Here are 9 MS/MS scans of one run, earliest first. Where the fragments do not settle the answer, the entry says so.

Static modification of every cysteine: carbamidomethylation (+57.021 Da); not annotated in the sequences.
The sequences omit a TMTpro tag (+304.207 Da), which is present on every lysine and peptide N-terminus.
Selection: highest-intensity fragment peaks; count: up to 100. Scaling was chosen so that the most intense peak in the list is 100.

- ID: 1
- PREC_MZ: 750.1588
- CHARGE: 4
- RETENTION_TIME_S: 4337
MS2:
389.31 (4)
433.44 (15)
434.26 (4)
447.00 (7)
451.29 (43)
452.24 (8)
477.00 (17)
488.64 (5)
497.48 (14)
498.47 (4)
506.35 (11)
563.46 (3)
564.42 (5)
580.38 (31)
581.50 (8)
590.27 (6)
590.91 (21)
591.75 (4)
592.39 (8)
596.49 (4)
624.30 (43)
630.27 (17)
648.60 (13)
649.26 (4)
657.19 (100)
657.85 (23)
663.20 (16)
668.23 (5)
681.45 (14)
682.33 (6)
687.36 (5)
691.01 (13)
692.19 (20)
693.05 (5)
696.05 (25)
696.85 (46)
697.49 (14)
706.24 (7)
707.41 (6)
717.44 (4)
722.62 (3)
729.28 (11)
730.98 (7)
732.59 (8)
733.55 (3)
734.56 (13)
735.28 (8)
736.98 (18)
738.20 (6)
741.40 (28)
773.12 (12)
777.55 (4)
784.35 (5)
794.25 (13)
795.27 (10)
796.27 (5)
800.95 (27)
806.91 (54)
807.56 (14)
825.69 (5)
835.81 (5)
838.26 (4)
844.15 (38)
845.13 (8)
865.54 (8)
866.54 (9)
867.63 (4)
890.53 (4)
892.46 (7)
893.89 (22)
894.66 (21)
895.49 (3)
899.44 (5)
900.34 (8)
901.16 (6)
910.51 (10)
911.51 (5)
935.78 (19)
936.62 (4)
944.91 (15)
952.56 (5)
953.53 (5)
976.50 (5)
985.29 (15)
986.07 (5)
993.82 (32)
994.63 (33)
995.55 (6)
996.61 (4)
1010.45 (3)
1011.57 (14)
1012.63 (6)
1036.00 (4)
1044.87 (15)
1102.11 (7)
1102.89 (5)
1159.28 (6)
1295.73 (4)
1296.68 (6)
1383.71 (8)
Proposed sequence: EIYFHGEPIPVTVTVTN(deam)NTEK (0.85) or EIYFHGEPIPVTVTVTNN(deam)TEK (0.10)
Modified residues: deamidation on N17
Calculated monoisotopic mass: 2996.5992 Da
Error: +2.3 ppm
Bonds covered: 13 of 20
Observed mass: 2996.606 Da
Fragment assignments (first sequence): y1 451.29 | y2 580.38 | y3 681.45 | y5 910.51 | y6 1011.57 | y6++ 506.35 | b5 994.63 | b7++ 590.91 | b9++ 696.05 | b11++ 794.25 | b12++ 844.15 | b13++ 893.89 | b14++ 944.91 | b16++ 1044.87 | b17++ 1102.11 | b18++ 1159.28 | y5-H2O 892.46 | y10-H2O++ 697.49 | b5-H2O 976.50 | b14-H2O++ 935.78 | b15-H2O++ 985.29 | b15++ or y16-H2O++ 993.82 | y1 isotope 452.24 | y2 isotope 581.50 | y5 isotope 911.51 | b5 isotope 995.55 | y6 isotope 1012.63

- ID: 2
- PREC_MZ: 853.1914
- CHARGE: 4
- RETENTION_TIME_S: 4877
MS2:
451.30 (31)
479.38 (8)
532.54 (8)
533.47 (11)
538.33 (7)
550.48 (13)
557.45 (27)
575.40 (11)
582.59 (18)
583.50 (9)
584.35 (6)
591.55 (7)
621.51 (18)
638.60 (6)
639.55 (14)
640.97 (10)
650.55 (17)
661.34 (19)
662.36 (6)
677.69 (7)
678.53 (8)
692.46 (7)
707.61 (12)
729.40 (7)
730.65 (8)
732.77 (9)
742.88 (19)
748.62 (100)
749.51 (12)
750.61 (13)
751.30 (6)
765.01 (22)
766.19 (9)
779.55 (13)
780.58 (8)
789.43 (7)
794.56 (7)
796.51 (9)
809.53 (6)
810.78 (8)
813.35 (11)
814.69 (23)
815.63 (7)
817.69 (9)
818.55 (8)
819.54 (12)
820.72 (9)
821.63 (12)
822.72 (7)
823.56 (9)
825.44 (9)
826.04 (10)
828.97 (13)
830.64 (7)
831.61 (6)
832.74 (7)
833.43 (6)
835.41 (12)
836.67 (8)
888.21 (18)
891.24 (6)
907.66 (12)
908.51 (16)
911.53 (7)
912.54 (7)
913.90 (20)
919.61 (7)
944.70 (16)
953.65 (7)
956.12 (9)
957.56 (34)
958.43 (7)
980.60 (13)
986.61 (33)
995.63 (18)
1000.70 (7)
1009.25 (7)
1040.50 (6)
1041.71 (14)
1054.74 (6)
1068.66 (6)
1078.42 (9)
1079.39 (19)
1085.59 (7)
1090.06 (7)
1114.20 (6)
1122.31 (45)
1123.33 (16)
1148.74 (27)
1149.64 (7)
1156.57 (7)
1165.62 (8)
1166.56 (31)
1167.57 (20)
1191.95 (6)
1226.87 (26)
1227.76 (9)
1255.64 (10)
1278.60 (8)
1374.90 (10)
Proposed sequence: LNFN(deam)GEGEPEELM(ox)VDNWRPAQPLK with an M+1 precursor (0.75) or LN(deam)FNGEGEPEELM(ox)VDNWRPAQPLK with an M+1 precursor (0.15)
Observed mass: 3408.736 Da (M+1 peak)
Fragment assignments (first sequence): y1 451.30 | y4 789.43 | y6 957.56 | y6++ 479.38 | y7++ 557.45 | y8++ 650.55 | y9++ 707.61 | y10++ 765.01 | y11++ 814.69 | y12++ 888.21 | y13++ 944.70 | y14++ 1009.25 | y16++ 1122.31 | y16+++ 748.62 | b4 794.56 | b6 980.60 | b8 1166.56 | b17++ 1148.74 | b18++ 1226.87 | b21++ 1374.90 | b5-H2O 833.43 | y3 or b3-H2O 661.34 | y6 isotope 958.43 | b8 isotope 1167.57

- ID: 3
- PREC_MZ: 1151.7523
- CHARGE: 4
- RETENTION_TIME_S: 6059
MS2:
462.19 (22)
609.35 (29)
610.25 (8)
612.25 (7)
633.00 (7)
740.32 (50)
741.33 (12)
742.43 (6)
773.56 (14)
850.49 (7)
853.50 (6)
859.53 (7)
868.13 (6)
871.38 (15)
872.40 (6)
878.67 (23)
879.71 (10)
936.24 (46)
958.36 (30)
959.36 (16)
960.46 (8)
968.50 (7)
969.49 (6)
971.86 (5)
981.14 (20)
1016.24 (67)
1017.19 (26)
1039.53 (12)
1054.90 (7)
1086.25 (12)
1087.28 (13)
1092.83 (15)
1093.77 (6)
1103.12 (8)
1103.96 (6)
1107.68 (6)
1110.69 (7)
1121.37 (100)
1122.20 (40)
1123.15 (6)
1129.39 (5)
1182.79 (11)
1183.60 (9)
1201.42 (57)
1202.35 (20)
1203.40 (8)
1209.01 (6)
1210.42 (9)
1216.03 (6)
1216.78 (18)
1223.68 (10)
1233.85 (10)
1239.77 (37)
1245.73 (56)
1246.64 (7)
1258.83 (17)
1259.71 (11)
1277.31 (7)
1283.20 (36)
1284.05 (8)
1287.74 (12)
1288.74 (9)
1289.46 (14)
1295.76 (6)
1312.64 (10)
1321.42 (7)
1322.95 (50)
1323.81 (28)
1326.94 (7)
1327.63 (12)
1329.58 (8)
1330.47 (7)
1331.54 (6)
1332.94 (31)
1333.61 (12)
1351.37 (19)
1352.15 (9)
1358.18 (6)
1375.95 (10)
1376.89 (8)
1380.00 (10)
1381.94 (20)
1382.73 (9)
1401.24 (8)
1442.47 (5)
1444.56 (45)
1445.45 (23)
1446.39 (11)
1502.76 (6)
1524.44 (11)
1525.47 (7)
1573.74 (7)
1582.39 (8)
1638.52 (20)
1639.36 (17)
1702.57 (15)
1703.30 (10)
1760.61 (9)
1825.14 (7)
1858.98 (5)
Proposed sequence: EGVMEFLLANHPLDCPICDQGGECDLQDQSMMFGN(deam)DR (0.90)
Modified residues: deamidation on N35
Calculated monoisotopic mass: 4602.9853 Da
Error: -1.1 ppm
Bonds covered: 22 of 36
Observed mass: 4602.980 Da
Fragment assignments: y4 462.19 | y5 609.35 | y6 740.32 | y7 871.38 | y8 958.36 | y10 1201.42 | y11 1329.58 | y12 1442.47 | y14++ 859.53 | y17++ 981.14 | y20++ 1182.79 | y22++ 1287.74 | b5 850.49 | b7 1110.69 | b8 1223.68 | b11++ 773.56 | b13++ 878.67 | b14++ 936.24 | b15++ 1016.24 | b17++ 1121.37 | b19++ 1258.83 | b20++ 1322.95 | b21++ 1351.37 | b22++ 1380.00 | b23++ 1444.56 | b24++ 1524.44 | b26++ 1638.52 | b27++ 1702.57 | y5 isotope 610.25 | y6 isotope 741.33 | y7 isotope 872.40 | y8 isotope 959.36 | y10 isotope 1202.35 | y11 isotope 1330.47

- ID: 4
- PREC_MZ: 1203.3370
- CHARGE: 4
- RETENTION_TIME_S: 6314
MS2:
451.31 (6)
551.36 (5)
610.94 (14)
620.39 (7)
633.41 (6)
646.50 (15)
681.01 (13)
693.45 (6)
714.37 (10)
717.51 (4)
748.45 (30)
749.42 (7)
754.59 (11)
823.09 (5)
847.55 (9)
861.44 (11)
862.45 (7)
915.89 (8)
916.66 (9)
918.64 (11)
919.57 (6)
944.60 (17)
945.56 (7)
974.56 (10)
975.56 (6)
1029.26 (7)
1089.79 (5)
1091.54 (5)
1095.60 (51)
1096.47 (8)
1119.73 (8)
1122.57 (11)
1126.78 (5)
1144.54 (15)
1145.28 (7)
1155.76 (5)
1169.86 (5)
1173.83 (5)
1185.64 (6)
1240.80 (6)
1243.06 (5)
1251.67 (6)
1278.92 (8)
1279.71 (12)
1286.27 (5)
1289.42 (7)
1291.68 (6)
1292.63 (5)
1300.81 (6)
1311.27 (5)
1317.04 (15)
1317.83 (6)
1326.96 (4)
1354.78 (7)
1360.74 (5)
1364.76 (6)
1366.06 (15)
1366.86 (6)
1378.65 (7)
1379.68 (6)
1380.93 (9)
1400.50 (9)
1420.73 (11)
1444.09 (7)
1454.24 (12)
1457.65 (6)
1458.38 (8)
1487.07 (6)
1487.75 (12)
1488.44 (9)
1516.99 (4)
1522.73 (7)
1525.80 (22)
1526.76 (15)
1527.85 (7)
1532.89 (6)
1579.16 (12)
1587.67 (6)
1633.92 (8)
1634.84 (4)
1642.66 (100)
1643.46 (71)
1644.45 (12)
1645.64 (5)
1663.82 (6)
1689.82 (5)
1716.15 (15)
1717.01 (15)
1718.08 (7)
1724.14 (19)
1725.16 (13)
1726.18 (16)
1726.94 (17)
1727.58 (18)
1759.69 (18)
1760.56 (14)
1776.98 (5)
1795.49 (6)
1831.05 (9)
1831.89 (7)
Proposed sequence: LSDQPVM(ox)EASFPNVSSFEWVKDEEDEDVLFYTFQR with an M+2 precursor (0.80) or LSDQPVM(ox)EASFPN(deam)VSSFEWVKDEEDEDVLFYTFQR with an M+1 precursor (0.15)
Observed mass: 4809.319 Da (M+2 peak)
Fragment assignments (first sequence): y4 551.36 | y5 714.37 | y6 861.44 | y7 974.56 | y15++ 1119.73 | y18++ 1326.96 | y19++ 1400.50 | y24++ 1642.66 | y24+++ 1095.60 | y25++ 1716.15 | y25+++ 1144.54 | y26++ 1759.69 | b3 620.39 | b4 748.45 | b6 944.60 | b7 1091.54 | b8++ 610.94 | b9 1291.68 | b9++ 646.50 | b10 1378.65 | b11 1525.80 | b14++ 918.64 | b20++ 1286.27 | b10-H2O 1360.74 | a6 916.66 | b4 isotope 749.42 | y6 isotope 862.45 | b6 isotope 945.56 | y7 isotope 975.56 | b9 isotope 1292.63 | b10 isotope 1379.68 | b11 isotope 1526.76

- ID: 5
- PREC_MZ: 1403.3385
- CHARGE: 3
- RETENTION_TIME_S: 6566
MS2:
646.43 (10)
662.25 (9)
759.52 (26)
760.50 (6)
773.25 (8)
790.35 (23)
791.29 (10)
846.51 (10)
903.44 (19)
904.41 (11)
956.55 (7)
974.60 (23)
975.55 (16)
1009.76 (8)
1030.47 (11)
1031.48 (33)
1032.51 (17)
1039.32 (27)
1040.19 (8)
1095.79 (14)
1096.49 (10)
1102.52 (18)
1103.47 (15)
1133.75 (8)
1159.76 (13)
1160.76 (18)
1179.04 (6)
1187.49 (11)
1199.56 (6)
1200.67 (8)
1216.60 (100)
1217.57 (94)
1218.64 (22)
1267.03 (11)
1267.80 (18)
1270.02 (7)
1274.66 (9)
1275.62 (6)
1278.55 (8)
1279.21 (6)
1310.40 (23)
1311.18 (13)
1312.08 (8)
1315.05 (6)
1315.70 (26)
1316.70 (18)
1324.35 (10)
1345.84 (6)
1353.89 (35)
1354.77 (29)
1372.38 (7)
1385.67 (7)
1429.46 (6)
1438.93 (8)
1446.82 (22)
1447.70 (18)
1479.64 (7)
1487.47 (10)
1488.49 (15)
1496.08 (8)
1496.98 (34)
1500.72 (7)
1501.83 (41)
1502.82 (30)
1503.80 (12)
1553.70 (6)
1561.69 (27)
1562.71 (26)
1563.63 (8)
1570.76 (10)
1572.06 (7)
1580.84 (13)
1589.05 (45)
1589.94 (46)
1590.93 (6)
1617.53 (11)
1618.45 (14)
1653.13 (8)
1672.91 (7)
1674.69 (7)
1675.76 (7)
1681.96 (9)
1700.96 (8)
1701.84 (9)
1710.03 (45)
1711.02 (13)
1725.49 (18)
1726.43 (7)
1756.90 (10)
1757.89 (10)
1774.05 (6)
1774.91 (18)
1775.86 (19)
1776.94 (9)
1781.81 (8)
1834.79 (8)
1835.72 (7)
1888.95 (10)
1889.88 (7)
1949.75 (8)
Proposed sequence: LEVLSQGQDNLSWNEIQNCIDMVN(deam)AQIQEENDR (0.55) or LEVLSQGQDNLSWNEIQN(deam)CIDMVNAQIQEENDR (0.20) or LEVLSQGQDNLSWNEIQNCIDMVNAQ(deam)IQEENDR (0.15)
Observed mass: 4206.994 Da
Fragment assignments (first sequence): y5 662.25 | y6 790.35 | y7 903.44 | y8 1031.48 | y9 1102.52 | y12 1447.70 | y13 1562.71 | y16 1949.75 | y19++ 1160.76 | y22++ 1353.89 | y28++ 1681.96 | y29++ 1725.49 | y30++ 1781.81 | b3 646.43 | b4 759.52 | b5 846.51 | b6 974.60 | b8 1159.76 | b9 1274.66 | b11 1501.83 | b13 1774.91 | b14 1888.95 | b19++ 1267.03 | b22++ 1446.82 | b24++ 1553.70 | b27++ 1710.03 | b28++ 1774.05 | y6-NH3 773.25 | y10-H2O 1199.56 | y28-H2O++ 1672.91 | b6-H2O 956.55 | b13-H2O 1756.90 | b21-H2O++ 1372.38 | b23-H2O++ 1487.47 | b27-H2O++ 1700.96 | b4 isotope 760.50 | y6 isotope 791.29 | y7 isotope 904.41 | y8 isotope 1032.51 | y9 isotope 1103.47 | b9 isotope 1275.62 | b11 isotope 1502.82 | y13 isotope 1563.63 | b13 isotope 1775.86 | b14 isotope 1889.88

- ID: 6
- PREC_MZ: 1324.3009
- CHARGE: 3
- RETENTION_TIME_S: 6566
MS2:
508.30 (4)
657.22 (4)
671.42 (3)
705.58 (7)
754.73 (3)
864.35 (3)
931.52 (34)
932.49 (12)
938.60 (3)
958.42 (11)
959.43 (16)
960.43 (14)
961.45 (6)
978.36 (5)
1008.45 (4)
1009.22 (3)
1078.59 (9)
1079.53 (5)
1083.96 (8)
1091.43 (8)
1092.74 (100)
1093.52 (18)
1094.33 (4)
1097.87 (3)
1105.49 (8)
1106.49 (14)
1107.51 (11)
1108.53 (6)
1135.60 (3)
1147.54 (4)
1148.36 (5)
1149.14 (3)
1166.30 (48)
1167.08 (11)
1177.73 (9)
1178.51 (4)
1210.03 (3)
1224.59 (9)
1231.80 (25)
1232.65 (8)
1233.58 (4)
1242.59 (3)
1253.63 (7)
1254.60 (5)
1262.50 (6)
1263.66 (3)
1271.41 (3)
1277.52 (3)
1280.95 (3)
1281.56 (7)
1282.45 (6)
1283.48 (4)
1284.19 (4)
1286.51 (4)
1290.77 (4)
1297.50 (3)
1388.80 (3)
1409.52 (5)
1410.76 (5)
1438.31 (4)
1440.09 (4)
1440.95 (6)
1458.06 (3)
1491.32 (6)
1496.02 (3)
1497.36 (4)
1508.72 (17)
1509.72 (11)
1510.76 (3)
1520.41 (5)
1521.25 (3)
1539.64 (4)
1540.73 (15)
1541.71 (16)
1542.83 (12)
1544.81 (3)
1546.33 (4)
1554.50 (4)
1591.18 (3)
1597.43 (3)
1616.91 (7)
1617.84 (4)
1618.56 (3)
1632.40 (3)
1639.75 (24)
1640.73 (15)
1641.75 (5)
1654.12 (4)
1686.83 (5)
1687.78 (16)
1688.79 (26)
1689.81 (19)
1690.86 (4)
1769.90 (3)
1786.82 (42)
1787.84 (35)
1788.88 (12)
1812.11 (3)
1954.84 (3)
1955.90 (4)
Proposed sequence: DEDAENLGNFVMFPAN(deam)GNIDLM(ox)YFPYYGK with an M+1 precursor (0.75) or DEDAENLGNFVMFPANGN(deam)IDLM(ox)YFPYYGK with an M+1 precursor (0.15)
Observed mass: 3969.881 Da (M+1 peak)
Fragment assignments (first sequence): y2 508.30 | y3 671.42 | y5 931.52 | y6 1078.59 | y8 1388.80 | y10 1616.91 | y14++ 1008.45 | y16++ 1092.74 | y17++ 1166.30 | y18++ 1231.80 | y22++ 1440.09 | y25++ 1618.56 | b5 864.35 | b6 978.36 | b7 1091.43 | b9 1262.50 | b10 1409.52 | b11 1508.72 | b12 1639.75 | b13 1786.82 | b15 1954.84 | b19++ 1177.73 | y7-NH3 1224.59 | y16-H2O++ or y16-NH3++ 1083.96 | y5 isotope 932.49 | y6 isotope 1079.53 | b9 isotope 1263.66 | b11 isotope 1509.72 | y10 isotope 1617.84 | b12 isotope 1640.73 | b13 isotope 1787.84 | b15 isotope 1955.90

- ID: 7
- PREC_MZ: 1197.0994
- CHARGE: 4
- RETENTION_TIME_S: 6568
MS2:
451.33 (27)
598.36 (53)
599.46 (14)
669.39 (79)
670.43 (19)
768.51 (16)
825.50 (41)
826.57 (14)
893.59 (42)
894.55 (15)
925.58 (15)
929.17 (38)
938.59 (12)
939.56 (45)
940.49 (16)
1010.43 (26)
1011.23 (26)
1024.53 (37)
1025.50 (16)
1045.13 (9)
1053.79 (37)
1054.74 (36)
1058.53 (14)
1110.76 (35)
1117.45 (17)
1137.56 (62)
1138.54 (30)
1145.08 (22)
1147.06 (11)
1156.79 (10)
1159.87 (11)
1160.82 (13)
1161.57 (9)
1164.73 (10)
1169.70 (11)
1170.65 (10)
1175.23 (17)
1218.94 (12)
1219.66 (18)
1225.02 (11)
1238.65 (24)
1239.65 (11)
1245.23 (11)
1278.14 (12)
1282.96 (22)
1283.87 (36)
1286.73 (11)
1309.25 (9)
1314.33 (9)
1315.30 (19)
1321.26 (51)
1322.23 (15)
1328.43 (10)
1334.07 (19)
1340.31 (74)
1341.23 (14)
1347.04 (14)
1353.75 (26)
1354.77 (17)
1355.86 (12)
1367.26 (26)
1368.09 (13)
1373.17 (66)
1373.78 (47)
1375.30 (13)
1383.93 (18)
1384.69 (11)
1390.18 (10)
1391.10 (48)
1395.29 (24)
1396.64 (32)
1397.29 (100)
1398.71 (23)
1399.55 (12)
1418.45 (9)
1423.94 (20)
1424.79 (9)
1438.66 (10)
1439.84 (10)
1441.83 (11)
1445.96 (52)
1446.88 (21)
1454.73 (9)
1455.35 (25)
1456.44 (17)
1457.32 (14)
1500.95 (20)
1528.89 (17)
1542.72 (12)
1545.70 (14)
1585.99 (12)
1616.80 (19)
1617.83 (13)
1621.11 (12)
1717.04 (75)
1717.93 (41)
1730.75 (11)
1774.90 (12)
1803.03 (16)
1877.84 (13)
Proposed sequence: FDENDVITCFANFESDEVELSYAKN(deam)GQDLGVAFK (0.65) or FDENDVITCFANFESDEVELSYAKNGQ(deam)DLGVAFK (0.05) or another sequence or form (0.30)
Observed mass: 4784.368 Da
Fragment assignments (first sequence): y1 451.33 | y2 598.36 | y3 669.39 | y4 768.51 | y5 825.50 | y6 938.59 | y7 1053.79 | y10 1353.75 | y11++ 893.59 | y12++ 929.17 | y15++ 1110.76 | y16++ 1175.23 | y19++ 1347.04 | y20++ 1390.18 | y21++ 1454.73 | y24++ 1621.11 | b6 1024.53 | b7 1137.56 | b9 1398.71 | b10 1545.70 | b11 1616.80 | b12 1730.75 | b13 1877.84 | b13++ 939.56 | b17++ 1169.70 | b18++ 1218.94 | b19++ 1283.87 | b20++ 1340.31 | b21++ 1383.93 | b23++ 1500.95 | b24++ 1717.04 | b26++ 1803.03 | y9 or b8 1238.65 | y2 isotope 599.46 | y3 isotope 670.43 | y5 isotope 826.57 | b6 isotope 1025.50 | b7 isotope 1138.54 | y10 isotope 1354.77 | b9 isotope 1399.55 | b11 isotope 1617.83

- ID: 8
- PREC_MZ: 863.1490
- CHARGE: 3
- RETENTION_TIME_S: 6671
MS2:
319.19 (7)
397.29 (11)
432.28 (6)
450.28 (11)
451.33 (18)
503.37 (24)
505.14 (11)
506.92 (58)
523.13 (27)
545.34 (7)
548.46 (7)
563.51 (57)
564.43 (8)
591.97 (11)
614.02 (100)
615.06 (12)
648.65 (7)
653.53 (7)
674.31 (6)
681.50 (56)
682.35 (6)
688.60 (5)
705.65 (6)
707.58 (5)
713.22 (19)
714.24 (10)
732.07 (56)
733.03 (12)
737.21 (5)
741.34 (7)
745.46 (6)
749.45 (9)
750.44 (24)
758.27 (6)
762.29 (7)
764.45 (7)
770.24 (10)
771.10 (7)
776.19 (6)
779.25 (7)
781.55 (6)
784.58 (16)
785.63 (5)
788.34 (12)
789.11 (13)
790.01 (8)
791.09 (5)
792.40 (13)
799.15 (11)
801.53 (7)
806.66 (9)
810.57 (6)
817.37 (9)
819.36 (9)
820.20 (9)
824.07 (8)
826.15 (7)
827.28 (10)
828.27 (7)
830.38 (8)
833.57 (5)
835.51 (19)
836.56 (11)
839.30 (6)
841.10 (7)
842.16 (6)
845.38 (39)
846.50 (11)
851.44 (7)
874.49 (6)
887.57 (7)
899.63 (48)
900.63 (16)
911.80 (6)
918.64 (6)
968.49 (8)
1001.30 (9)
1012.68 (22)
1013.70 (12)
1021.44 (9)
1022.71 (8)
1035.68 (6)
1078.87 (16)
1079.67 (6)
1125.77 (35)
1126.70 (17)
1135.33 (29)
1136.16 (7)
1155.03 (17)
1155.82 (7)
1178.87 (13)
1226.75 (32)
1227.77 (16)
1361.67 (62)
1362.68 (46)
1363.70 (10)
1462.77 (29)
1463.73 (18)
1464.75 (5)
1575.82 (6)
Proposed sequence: VVPLADIITPN(deam)QFEAELLSGR (0.70) or VVPLADIITPNQ(deam)FEAELLSGR (0.25)
Observed mass: 2586.425 Da
Fragment assignments (first sequence): y3 319.19 | y4 432.28 | y5 545.34 | y6 674.31 | y7 745.46 | y8 874.49 | y9 1021.44 | y12 1361.67 | y12++ 681.50 | y13 1462.77 | y13++ 732.07 | y14 1575.82 | y14++ 788.34 | y15++ 845.38 | b2 503.37 | b5 784.58 | b6 899.63 | b6++ 450.28 | b7 1012.68 | b7++ 506.92 | b8 1125.77 | b8++ 563.51 | b9 1226.75 | b9++ 614.02 | b17++ 1078.87 | b18++ 1135.33 | b19++ 1178.87 | b10-H2O++ 653.53 | b5 isotope 785.63 | b6 isotope 900.63 | b7 isotope 1013.70 | b8 isotope 1126.70 | b9 isotope 1227.77 | y12 isotope 1362.68 | y13 isotope 1463.73

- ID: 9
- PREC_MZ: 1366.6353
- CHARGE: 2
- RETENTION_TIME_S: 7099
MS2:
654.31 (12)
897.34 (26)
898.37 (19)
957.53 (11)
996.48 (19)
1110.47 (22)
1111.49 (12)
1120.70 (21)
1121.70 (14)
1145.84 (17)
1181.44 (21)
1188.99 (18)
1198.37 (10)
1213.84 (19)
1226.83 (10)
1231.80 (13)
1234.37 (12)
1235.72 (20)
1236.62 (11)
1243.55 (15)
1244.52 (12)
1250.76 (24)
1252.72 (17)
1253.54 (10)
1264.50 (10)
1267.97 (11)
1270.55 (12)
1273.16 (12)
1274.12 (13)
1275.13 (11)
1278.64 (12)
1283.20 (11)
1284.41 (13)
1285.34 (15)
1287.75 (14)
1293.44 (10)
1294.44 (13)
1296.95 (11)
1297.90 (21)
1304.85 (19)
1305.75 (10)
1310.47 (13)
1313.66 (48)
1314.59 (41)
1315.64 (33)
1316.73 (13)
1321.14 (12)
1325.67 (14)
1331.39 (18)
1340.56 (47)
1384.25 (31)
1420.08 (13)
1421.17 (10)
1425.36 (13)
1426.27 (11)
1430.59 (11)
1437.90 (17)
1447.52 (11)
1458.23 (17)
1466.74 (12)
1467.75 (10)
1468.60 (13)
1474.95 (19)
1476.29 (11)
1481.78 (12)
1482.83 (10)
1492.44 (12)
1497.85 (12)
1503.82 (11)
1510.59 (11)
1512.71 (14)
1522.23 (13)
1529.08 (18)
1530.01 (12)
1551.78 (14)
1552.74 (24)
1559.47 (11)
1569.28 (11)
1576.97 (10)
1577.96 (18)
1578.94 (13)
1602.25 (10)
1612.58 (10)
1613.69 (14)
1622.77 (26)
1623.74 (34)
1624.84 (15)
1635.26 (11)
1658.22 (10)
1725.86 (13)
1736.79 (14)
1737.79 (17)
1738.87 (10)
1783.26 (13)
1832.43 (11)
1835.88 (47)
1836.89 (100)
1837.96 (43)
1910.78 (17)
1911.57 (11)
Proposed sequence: VYINYYDMNAANVGWN(deam)NSTFA (0.40) or VYINYYDMNAANVGWNN(deam)STFA (0.40) or another sequence or form (0.20)
Observed mass: 2731.256 Da
Fragment assignments (first sequence): y6 654.31 | y8 897.34 | y9 996.48 | y10 1110.47 | y11 1181.44 | y15 1612.58 | b5 957.53 | b6 1120.70 | b7 1235.72 | b10 1551.78 | b11 1622.77 | b12 1736.79 | b13 1835.88 | y10 isotope 1111.49 | b6 isotope 1121.70 | b7 isotope 1236.62 | b12 isotope 1737.79

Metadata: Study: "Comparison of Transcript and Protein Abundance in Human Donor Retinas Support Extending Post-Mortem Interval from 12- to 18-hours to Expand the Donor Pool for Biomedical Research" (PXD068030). The specimen is from Homo sapiens. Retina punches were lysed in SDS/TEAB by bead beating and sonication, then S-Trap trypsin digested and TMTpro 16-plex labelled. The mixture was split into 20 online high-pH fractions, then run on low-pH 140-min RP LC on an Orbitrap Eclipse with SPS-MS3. The sample: material: retina (macular punch inferior to fovea); mixed in multiplex: post-mortem interval 12 h and 18 h, 7 donors; fraction: high pH fraction 27% acetonitrile. Proteins were cut into peptides with trypsin. Measured on Orbitrap Eclipse (CID). The fragment scans are low resolution (about ±0.5 m/z).